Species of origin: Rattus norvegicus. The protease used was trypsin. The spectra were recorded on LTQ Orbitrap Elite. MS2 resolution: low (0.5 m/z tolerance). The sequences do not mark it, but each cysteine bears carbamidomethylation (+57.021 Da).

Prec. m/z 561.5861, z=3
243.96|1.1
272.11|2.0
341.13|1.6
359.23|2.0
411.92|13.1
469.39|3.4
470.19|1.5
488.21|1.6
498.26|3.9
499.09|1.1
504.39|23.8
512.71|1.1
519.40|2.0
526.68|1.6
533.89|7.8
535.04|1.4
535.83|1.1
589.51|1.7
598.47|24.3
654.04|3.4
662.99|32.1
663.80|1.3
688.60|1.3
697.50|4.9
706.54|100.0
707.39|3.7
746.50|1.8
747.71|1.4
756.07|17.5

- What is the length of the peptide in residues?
  Its length is 14 residues.

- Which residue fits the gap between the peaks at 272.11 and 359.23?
  Observed 87.12, residue mass 87.03, matched to serine (S).

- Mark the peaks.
  411.92 is y6++, 469.39 is y7++, 533.89 is y8++, 598.47 is y9++, 662.99 is y10++, 706.54 is y11++, 756.07 is y12++, 504.39 is y12+++, 272.11 is b3, 359.23 is b4, 654.04 is y10-H2O++, 697.50 is y11-H2O++

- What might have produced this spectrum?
  GDVSEEEDFRLACR 0.99

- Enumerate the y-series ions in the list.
  y6, y7, y8, y9, y10, y11 and y12.